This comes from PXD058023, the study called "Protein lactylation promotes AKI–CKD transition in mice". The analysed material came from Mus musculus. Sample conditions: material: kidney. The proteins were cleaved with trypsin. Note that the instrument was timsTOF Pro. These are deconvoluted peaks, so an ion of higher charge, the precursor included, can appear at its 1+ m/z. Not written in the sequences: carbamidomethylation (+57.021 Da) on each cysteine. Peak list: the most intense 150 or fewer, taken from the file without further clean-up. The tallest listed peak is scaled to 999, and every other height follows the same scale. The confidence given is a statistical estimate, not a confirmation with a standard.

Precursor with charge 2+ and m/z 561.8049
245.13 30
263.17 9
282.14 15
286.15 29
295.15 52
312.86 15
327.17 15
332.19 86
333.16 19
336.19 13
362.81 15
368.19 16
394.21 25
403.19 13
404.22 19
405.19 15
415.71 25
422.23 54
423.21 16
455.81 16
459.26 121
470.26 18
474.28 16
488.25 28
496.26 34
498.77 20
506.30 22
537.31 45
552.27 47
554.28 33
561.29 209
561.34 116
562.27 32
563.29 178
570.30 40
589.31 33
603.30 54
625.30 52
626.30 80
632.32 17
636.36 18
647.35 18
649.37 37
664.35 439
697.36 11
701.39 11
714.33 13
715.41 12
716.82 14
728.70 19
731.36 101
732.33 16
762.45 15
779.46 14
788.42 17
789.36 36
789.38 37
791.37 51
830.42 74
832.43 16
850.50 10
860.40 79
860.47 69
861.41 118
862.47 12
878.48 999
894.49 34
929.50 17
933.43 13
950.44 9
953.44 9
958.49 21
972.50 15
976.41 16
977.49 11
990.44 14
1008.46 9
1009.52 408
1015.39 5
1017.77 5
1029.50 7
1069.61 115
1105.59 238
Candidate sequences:
1) LMK[hydroxyisobutyryl]EISSTK | fairly confident, 90%
Chemical formula: C48H87N11O17S | Theoretical neutral mass: 1121.6002 Da | From protein: Syntaxin-binding protein 3 (Stxbp3, Q60770) | Position in protein: 307-315 | Observed mass: 1121.595 Da | Stretches of unproven order: E4-I5, S7-K9
Assigned peaks: 245.13 -> b2, 404.22 -> y4-H2O, 405.19 -> y4-NH3, 422.23 -> y4, 459.26 -> b3, 496.26 -> y8-H2O²⁺, 570.30 -> b4-H2O, 664.35 -> y6, 701.39 -> b5, 788.42 -> b6, 860.47 -> y7-H2O, 878.48 -> y7, 958.49 -> b8-H2O, 1009.52 -> y8